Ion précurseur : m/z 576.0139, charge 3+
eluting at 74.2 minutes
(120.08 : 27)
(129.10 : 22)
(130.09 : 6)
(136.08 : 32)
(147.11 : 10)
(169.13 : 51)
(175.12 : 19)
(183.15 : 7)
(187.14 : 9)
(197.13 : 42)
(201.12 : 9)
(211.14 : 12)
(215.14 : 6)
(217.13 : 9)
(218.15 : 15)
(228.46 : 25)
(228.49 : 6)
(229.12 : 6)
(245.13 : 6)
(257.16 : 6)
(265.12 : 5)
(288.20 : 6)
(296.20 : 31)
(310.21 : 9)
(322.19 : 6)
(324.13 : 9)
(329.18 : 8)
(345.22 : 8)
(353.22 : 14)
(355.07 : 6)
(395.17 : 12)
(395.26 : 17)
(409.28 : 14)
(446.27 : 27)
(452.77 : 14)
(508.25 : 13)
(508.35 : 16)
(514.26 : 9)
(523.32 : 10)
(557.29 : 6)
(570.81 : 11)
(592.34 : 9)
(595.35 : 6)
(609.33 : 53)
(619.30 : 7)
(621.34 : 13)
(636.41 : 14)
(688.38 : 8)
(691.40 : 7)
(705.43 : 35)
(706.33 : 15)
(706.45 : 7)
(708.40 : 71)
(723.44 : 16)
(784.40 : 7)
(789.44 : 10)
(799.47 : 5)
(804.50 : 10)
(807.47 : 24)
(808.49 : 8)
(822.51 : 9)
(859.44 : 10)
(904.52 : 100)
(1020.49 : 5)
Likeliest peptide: IPVVVQSVPVVYTAVR [very strong, 99%]
Modified residues: none; Calculated monoisotopic mass: 1725.0189 Da; Explained intensity: 62%; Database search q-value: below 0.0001; Protein match: Krueppel-like factor 12 (KLF12, Q9Y4X4); Measured neutral mass: 1725.020 Da; Stretches of unproven order: I1-P2, Q6-S7, A14-V15
Annotated peaks: y1 175.12 | y3 345.22 | y4 446.27 | y5 609.33 | y6 708.40 | y7 807.47 | y8 904.52 | y8(2+) 452.77 | b2 211.14 | b3 310.21 | b4 409.28 | b5 508.35 | b7 723.44 | b8 822.51 | y2-NH3 257.16 | b7-H2O 705.43 | b8-H2O 804.50 | a2 183.15 | int(PV-CO) 169.13 | int(PV) 197.13 | int(YT) 265.12 | int(PVV) 296.20 | int(PVVV) 395.26 | int(PVVVQ) 523.32 | imm(Y) 136.08
Likely interfering peptide: DAHALIYKDLPFETLEVEAK [z=4] - y1 147.11 | y2 218.15 | b3 324.13 | b4 395.17 | b5 508.25 | b6 621.34 | y6 688.38 | b7 784.40

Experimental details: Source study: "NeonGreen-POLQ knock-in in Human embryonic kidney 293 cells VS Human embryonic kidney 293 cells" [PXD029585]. Material from Homo sapiens was analysed. Recorded for this sample: strain: HEK-293T; material: nuclear extract; extract: mNeonGreen-Trap immunoprecipitation. Proteolysis was carried out with trypsin. Precursors were fragmented using HCD; instrument: Orbitrap Exploris 480.